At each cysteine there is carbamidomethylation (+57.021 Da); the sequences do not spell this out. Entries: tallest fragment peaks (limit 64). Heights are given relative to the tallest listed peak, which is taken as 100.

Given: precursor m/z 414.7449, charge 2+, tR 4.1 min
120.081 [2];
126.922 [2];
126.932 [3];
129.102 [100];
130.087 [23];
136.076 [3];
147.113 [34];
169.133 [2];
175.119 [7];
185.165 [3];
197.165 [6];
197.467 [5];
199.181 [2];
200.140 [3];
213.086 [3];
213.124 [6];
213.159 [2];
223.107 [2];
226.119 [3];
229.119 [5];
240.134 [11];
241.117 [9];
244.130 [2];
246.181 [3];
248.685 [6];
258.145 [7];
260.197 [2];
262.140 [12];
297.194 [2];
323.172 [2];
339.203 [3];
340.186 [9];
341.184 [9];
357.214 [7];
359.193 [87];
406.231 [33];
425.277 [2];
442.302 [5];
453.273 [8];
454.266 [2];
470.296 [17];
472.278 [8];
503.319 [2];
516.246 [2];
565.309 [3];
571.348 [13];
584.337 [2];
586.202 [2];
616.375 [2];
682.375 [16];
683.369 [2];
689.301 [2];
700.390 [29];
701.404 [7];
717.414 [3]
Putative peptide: KEVIPDK
Est. probability: 0.99
Other possibilities: none close
Precursor error: -0.0 ppm | Intensity explained: 84% | Bond coverage: 6 of 6 | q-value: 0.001 | Neutral mass: 827.475 Da
Interpreted peaks:
120.081 [2] (none);
126.922 [2] (none);
126.932 [3] (none);
129.102 [100] (y_1-H2O+);
130.087 [23] (y_1-NH3+);
136.076 [3] (none);
147.113 [34] (y_1+);
169.133 [2] (none);
175.119 [7] (none);
185.165 [3] (internal-VI-CO);
197.165 [6] (none);
197.467 [5] (none);
199.181 [2] (none);
200.140 [3] (none);
213.086 [3] (internal-PD);
213.124 [6] (none);
213.159 [2] (internal-VI);
223.107 [2] (none);
226.119 [3] (none);
229.119 [5] (internal-EV);
240.134 [11] (b_2-H2O+);
241.117 [9] (b_2-NH3+);
244.130 [2] (y_2-H2O+);
246.181 [3] (none);
248.685 [6] (none);
258.145 [7] (b_2+);
260.197 [2] (none);
262.140 [12] (y_2+);
297.194 [2] (none);
323.172 [2] (none);
339.203 [3] (b_3-H2O+);
340.186 [9] (b_3-NH3+);
341.184 [9] (y_3-H2O+);
357.214 [7] (b_3+);
359.193 [87] (y_3+);
406.231 [33] (prec-NH3++);
425.277 [2] (none);
442.302 [5] (a_4+);
453.273 [8] (b_4-NH3+);
454.266 [2] (y_4-H2O+);
470.296 [17] (b_4+);
472.278 [8] (y_4+);
503.319 [2] (none);
516.246 [2] (none);
565.309 [3] (none);
571.348 [13] (y_5+);
584.337 [2] (none);
586.202 [2] (none);
616.375 [2] (none);
682.375 [16] (b_6+);
683.369 [2] (none);
689.301 [2] (none);
700.390 [29] (y_6+);
701.404 [7] (none);
717.414 [3] (none)

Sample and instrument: Peptides were produced with trypsin as the protease. Ions fragmented via HCD.